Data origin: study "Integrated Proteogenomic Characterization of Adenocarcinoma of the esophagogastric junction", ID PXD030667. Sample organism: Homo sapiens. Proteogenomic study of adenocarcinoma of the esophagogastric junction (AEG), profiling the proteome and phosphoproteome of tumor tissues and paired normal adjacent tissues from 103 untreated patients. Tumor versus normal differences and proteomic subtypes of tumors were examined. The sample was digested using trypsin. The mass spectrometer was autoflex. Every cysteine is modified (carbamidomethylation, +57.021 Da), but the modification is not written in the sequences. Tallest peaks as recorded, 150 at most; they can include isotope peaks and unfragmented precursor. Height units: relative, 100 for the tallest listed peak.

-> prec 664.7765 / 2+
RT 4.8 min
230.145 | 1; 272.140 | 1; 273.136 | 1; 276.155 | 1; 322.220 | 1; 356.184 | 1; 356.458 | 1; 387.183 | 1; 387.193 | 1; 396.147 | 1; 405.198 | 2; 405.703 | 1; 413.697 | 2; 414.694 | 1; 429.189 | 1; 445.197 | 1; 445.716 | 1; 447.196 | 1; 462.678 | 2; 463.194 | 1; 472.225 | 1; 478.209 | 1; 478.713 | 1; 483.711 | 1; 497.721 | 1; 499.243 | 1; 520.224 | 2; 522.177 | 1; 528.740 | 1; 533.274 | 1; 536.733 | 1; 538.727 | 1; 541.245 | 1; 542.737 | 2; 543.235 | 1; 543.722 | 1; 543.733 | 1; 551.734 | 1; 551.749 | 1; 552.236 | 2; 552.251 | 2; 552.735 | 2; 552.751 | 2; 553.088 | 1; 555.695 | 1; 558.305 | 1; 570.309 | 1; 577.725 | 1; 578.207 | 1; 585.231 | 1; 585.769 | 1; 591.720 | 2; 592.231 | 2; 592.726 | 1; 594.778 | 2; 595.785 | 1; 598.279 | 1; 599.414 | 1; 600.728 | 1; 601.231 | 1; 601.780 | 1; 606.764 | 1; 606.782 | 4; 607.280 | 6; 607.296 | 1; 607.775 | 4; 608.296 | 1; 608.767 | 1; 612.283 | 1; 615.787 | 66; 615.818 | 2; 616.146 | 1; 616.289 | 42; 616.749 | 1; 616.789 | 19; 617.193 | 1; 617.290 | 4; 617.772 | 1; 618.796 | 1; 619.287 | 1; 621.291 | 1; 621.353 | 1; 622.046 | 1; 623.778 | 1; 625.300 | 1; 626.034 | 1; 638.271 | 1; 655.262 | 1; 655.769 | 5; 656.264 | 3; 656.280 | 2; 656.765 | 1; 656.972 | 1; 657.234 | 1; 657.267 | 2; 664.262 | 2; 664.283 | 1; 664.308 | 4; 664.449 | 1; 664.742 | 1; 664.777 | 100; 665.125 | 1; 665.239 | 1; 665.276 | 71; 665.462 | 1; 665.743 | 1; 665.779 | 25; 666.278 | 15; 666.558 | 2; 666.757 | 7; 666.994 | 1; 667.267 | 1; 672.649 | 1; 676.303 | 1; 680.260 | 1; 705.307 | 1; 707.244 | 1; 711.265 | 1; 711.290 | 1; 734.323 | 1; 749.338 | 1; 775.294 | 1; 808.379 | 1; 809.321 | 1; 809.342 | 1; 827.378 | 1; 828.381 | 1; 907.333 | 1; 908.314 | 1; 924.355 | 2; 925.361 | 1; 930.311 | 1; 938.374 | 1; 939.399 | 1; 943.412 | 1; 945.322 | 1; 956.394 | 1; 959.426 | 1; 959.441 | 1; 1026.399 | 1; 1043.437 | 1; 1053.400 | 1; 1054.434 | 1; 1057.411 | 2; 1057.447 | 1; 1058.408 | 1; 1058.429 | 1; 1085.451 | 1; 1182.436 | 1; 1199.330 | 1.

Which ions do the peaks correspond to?
| m/z | ion |
|---|---|
| 276.16 | y2 |
| 405.20 | y3 |
| 520.22 | y4 |
| 619.29 | y5 |
| 734.32 | y6 |
| 445.72 | y7^2 |
| 1057.41 | y8 |
| 272.14 | b2 |
| 809.32 | b6 |
| 924.36 | b7 |
| 462.68 | b7^2 |
| 1053.40 | b8 |
| 1182.44 | b9 |
| 591.72 | b9^2 |
| 387.18 | y3-H2O |
| 959.44 | y8-H3PO4 |
| 577.73 | y9-H2O^2 |
| 578.21 | b4-NH3 |
| 612.28 | b5-H3PO4 |
| 356.18 | b6-H3PO4^2 |
| 907.33 | b7-NH3 |
| 413.70 | b7-H3PO4^2 |
| 478.21 | b8-H3PO4^2 |
| 542.74 | b9-H3PO4^2 |
| 615.79 | precursor-H3PO4^2 |
| 655.77 | precursor-H2O^2 |
| 664.78 | precursor^2 |
| 478.71 | b8-H3PO4^2 M+1 |
| 543.24 | b9-H3PO4^2 M+1 |
| 543.73 | b9-H3PO4^2 M+2 |
| 616.29 | precursor-H3PO4^2 M+1 |
| 616.79 | precursor-H3PO4^2 M+2 |
| 617.29 | precursor-H3PO4^2 M+3 |
| 656.26 | precursor-H2O^2 M+1 |
| 656.77 | precursor-H2O^2 M+2 |
| 665.28 | precursor^2 M+1 |
| 665.78 | precursor^2 M+2 |
| 666.28 | precursor^2 M+3 |
| 925.36 | b7 M+1 |
| 1058.41 | y8 M+1 |

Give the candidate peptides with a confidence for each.
RDS(ph)RDVDEEK (99%)

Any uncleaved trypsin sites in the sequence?
Count: 2. Location: after R1 and R4.

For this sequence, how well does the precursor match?
The calculated m/z comes out at 664.7775, for an error of -1.6 ppm.

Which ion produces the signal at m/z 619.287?
The ion observed at m/z 619.287 is y5. It represents the last 5 residues (VDEEK), charge 1+.

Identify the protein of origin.
Ankyrin-1 (ANK1, P16157), residues 832 to 841.